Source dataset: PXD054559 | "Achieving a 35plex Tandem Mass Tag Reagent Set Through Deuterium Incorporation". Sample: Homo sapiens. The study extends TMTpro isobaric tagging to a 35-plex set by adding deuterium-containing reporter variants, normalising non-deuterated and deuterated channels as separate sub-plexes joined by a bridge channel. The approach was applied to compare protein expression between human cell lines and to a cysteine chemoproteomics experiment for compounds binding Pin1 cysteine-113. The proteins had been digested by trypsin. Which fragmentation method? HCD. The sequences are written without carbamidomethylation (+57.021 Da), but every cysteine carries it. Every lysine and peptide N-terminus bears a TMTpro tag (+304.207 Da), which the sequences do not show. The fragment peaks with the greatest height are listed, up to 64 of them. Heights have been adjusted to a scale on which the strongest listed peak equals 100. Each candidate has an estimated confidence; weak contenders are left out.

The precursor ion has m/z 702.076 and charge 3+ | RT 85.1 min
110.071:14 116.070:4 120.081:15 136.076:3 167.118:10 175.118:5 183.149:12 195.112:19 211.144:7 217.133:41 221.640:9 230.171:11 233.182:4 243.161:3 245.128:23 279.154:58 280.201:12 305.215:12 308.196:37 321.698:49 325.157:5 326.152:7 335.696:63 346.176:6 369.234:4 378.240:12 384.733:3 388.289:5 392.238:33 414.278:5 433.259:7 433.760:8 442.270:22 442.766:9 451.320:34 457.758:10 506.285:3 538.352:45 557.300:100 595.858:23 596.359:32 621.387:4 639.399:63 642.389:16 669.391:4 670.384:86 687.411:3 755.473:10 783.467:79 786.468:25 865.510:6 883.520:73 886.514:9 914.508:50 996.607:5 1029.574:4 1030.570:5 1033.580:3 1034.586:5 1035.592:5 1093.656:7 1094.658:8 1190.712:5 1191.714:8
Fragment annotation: {"b2": 557.30, "b3": 670.38, "b4": 783.47, "y5": 883.52, "y3": 639.40, "b3^2+": 335.70, "b2^2+": 279.15, "b5": 914.51, "y2": 538.35, "internal-PF-28": 217.13, "internal-PPL": 308.20, "y1": 451.32, "b4^2+": 392.24, "y8^2+ isotope": 596.36, "y4": 786.47, "internal-PF": 245.13, "y8^2+": 595.86, "b1": 442.27, "internal-PP": 195.11, "a3": 642.39, "F immonium": 120.08, "H immonium": 110.07, "internal-PL-28": 183.15, "tag ion": 305.22, "b5^2+": 457.76, "a4": 755.47, "internal-PP-28": 167.12, "a5": 886.51, "b1^2+": 221.64, "y7 isotope": 1094.66, "y5-18^2+ isotope": 433.76, "y5-18^2+": 433.26, "y7": 1093.66, "internal-PL": 211.14, "internal-MPP": 326.15, "y5-18": 865.51, "internal-PFT": 346.18, "y6": 996.61, "a1": 414.28, "y8": 1190.71, "y3-18": 621.39, "b6^2+": 506.29, "y4-18^2+": 384.73}
Best hit: HDIIMPPLPFTSK
Confidence: very strong
Not ruled out: none close
Modified residues: only the fixed ones
Chemical formula: C86[13C]14H160N18[15N]4O24S
Intensity explained: 87%
Bonds covered: 12 of 12
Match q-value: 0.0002
From protein: HAUS augmin-like complex subunit 2 (HAUS2, Q9NVX0)
Position in protein: 214-226
Species: Homo sapiens